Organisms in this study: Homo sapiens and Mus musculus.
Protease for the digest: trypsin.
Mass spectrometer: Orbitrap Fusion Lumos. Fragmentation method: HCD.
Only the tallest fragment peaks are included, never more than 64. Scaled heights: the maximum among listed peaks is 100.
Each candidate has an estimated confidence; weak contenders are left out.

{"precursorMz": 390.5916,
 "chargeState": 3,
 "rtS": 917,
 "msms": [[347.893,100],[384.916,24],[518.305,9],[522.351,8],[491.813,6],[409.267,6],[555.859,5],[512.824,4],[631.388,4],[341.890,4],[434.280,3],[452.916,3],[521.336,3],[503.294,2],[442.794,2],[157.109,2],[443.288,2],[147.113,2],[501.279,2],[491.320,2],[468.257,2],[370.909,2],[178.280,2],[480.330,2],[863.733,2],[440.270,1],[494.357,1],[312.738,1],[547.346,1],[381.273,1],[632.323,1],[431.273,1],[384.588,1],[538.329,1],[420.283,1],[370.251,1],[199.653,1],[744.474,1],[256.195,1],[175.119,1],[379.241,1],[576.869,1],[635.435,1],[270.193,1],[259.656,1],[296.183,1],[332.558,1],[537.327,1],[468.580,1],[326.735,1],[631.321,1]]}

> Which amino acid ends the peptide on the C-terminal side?
Lysine, symbol K.

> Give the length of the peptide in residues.
Length: 9 residues.

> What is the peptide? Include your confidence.
RRLLLSQRK
Conf.: 99%
Not ruled out: none

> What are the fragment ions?
384.916 (p-NH3(3+)), 518.305 (y4), 522.351 (b4-NH3), 409.267 (b3-NH3), 631.388 (y5), 434.280 (b7(2+)), 157.109 (b2(2+)), 147.113 (y1), 501.279 (y4-NH3), 431.273 (y3), 384.588 (p-H2O(3+)), 370.251 (b6(2+)), 744.474 (y6), 635.435 (b5-NH3), 270.193 (b4(2+)), 259.656 (y4(2+)), 296.183 (b2-NH3), 326.735 (b5(2+))

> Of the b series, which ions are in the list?
b2, b4, b5, b6 and b7.

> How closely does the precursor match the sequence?
The error is +1.1 ppm relative to the theoretical m/z of 390.5912.